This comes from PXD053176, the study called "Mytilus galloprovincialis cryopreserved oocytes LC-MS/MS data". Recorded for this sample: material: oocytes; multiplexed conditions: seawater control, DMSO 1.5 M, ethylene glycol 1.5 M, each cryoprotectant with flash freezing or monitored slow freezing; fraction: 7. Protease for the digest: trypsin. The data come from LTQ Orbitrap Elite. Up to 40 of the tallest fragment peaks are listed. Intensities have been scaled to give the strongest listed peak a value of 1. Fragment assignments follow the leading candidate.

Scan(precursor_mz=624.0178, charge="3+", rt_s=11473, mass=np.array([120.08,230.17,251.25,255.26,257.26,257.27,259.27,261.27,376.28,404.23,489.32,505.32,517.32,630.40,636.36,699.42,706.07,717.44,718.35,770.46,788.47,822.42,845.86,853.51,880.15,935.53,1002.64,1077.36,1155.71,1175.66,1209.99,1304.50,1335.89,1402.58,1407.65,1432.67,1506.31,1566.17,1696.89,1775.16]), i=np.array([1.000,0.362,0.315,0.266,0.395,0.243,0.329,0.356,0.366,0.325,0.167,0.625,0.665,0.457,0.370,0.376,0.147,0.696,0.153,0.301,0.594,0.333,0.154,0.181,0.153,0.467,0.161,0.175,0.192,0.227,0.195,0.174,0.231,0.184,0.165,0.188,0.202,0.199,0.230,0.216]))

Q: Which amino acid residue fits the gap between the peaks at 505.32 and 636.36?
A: With a residue mass of 131.04, methionine (M) matches the gap of 131.04.

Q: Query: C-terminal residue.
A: Lysine, written K.

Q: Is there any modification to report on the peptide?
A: Yes, it has a TMT 6/10/11-plex tag on the N-terminus and a TMT 6/10/11-plex tag on K13.

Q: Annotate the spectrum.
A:
376.28	y1
505.32	y2
636.36	y3
822.42	y5
404.23	b2
517.32	b3
630.40	b4
717.44	b5
788.47	b6
935.53	b7
699.42	b5-H2O
770.46	b6-H2O
489.32	a3
120.08	imm F
230.17	whole tag

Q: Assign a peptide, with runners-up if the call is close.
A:
* (tmt)-SSLISAFLGEMEK(tmt), very strong, 99%

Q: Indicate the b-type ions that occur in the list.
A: b2, b3, b4, b5, b6 and b7.

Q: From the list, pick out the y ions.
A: y1, y2, y3 and y5.